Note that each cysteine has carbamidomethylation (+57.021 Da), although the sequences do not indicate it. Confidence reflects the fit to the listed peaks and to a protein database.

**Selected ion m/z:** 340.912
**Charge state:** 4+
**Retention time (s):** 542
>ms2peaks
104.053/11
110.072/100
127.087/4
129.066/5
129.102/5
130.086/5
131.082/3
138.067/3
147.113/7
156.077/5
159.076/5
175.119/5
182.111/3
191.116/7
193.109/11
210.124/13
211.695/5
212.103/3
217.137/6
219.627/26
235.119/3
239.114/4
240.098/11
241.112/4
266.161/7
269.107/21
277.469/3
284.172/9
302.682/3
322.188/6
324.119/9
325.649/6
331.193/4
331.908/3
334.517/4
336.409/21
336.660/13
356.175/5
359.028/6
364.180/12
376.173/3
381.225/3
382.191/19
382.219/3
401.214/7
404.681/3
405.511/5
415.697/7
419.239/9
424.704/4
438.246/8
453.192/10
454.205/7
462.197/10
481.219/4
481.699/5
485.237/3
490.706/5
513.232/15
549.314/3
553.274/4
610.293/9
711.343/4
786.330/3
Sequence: HMIMHTGDGPHK
Match probability: 0.99
Molecular formula: C57H89N19O16S2; Theoretical neutral mass: 1359.6176 Da; Intensity explained: 74%; Cleavages seen: 10 of 11; Residues the ladder does not order: H1-M2
Peak annotations: 147.113 = y1, 284.172 = y2, 381.225 = y3, 191.116 = y3²⁺, 438.246 = y4, 219.627 = y4²⁺, 553.274 = y5, 610.293 = y6, 711.343 = y7, 356.175 = y7²⁺, 424.704 = y8²⁺, 269.107 = b2, 382.191 = b3, 513.232 = b4, 325.649 = b5²⁺, 376.173 = b6²⁺, 404.681 = b7²⁺, 462.197 = b8²⁺, 490.706 = b9²⁺, 405.511 = b11³⁺, 129.102 = y1-H2O, 130.086 = y1-NH3, 266.161 = y2-H2O, 415.697 = y8-H2O²⁺, 481.219 = y9-H2O²⁺, 364.180 = b3-H2O, 453.192 = b8-H2O²⁺, 481.699 = b9-H2O²⁺, 241.112 = a2, 485.237 = a4, 336.409 = prec-H2O⁴⁺, 131.082 = internal TG-CO, 159.076 = internal TG, 235.119 = internal PH, 239.114 = internal HT, 104.053 = immonium M, 110.072 = immonium H, 336.660 = prec-H2O⁴⁺ M+1

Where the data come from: Source organism: Homo sapiens. Sample details: strain: U2OS; material: cells; method: Q Exactive HF; fraction: F3. Which fragmentation method? HCD.